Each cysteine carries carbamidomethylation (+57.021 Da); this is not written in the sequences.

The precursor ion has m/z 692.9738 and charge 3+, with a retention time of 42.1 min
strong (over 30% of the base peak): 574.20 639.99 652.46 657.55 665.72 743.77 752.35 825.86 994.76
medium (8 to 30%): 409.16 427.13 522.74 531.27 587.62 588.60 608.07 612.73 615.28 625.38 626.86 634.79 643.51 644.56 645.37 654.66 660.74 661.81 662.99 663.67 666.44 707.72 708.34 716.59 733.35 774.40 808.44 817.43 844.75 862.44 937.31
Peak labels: y7 at 733.35 | y8 at 862.44 | y10++ at 531.27 | y12++ at 652.46 | y14++ at 752.35 | y15++ at 825.86 | b4 at 427.13 | b5 at 574.20 | b6 at 645.37 | b7 at 774.40 | b18++ at 994.76 | b4-H2O at 409.16
Possible identities:
  (pyro)-QDSLM(ox)AEELKAENKDDGNA 0.99
Formula: C83H133N23O37S
Calculated mass: 2075.8953 Da
Intensity explained: 47%
Bond coverage: 8 of 18
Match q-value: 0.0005
Protein match: Lipoma HMGIC fusion partner-like 3 (Lhfpl3, A0A0G2JGI3)
Position in protein: 210-228
Organism: Mus musculus
Measured neutral mass: 2075.900 Da
Order taken from the database: Q1-L4, E8-L9, K10-A11, N13-N18

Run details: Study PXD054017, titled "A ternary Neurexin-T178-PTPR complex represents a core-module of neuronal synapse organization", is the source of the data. Species in the dataset: Mus musculus and Rattus norvegicus. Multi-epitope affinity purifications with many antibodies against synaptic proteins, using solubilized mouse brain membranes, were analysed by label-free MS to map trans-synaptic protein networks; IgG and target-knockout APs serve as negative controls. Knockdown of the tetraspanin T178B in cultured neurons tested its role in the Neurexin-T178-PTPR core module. Sample conditions: material: brain membrane fraction; treatment: affinity purification with anti-GBRA1; method: Orbitrap Elite, CID top10. enzyme=trypsin. Fragments were measured at unit resolution, so match them within 0.5 m/z.